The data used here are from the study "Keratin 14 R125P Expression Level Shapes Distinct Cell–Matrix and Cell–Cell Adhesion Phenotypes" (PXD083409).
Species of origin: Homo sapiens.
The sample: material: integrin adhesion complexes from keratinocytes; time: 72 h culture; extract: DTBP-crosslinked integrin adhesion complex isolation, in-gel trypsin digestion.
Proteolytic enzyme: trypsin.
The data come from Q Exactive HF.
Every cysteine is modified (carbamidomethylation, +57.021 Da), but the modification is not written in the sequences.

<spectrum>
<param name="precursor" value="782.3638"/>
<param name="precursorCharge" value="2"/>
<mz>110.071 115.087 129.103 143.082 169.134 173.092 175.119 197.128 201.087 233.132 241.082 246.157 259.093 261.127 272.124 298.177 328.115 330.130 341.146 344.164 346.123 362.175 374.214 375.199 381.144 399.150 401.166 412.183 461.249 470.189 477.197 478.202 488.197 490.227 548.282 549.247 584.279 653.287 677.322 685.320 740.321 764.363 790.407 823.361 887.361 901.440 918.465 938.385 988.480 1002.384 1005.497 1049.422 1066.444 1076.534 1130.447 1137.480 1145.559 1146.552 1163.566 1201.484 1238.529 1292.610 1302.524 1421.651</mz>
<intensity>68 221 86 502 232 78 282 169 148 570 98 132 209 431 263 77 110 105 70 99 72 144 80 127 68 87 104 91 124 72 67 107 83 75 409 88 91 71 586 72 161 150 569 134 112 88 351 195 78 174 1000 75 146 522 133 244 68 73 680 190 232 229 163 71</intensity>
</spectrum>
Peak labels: 175.119: y1 +R, 374.214: y3 +AQ, 461.249: y4 +S, 548.282: y5 +S, 677.322: y6 +Q(deam), 790.407: y7 +I, 918.465: y8 +Q, 1005.497: y9 +S, 1076.534: y10 +A, 1163.566: y11 +S, 1292.610: y12 +E, 1421.651: y13 +E, 143.082: b2 +AA, 272.124: b3 +E, 401.166: b4 +E, 488.197: b5 +S, 901.440: y8-NH3, 1145.559: y11-H2O, 470.189: b5-H2O, 115.087: a2, 173.092: internal-AE-CO, 201.087: internal-AE, 241.082: internal-EE-H2O, 259.093: internal-EE, 328.115: internal-EES-H2O, 330.130: internal-AEE, 346.123: internal-EES
Best candidate: AAEESASQIQ(deam)SSAQR (prob. 0.99)
Mass error: -2.7 ppm
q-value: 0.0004
Source protein: Laminin subunit beta-3 (LAMB3, Q13751)
Residues: 855-869
Species: Homo sapiens
Neutral mass: 1562.713 Da
Stretches of unproven order: A13-Q14